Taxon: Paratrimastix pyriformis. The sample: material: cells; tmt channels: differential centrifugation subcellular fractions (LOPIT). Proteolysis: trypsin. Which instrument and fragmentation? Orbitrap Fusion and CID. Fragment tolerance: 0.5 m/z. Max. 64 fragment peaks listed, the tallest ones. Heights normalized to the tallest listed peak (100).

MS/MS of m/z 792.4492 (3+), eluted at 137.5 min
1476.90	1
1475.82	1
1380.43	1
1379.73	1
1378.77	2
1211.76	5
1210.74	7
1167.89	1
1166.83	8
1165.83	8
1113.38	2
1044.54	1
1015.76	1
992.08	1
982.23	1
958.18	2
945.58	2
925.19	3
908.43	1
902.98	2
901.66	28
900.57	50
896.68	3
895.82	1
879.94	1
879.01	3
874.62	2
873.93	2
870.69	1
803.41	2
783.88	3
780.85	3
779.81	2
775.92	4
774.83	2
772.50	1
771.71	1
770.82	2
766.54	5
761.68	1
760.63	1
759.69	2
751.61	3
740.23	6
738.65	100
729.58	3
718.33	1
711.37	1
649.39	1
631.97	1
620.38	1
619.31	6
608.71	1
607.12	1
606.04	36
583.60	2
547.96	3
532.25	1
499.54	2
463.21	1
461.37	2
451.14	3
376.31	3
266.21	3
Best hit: (+229.16)-LYIPALPPAPPAAAGDVAATGGR
Certainty: high, 90%
Chemical formula: C106[13C]4H176N27[15N]O30 | Precursor mass error: +1.9 ppm | Source protein: Uncharacterized protein (PAPYR_4617, A0ABQ8UJC0) | Position in protein: 35-57 | Organism: Paratrimastix pyriformis | Residues the ladder does not order: L1-I3, P4-L6, P7-A9, P10-A13, G15-R23
Peak identities: 803.41 -> y9, 874.62 -> y10, 1210.74 -> y14, 606.04 -> y14(2+), 738.65 -> y17(2+), 879.01 -> y20(2+), 619.31 -> b3, 900.57 -> b6, 1165.83 -> b9, 751.61 -> b13(2+), 620.38 -> b3+i, 901.66 -> b6+i, 1211.76 -> y14+i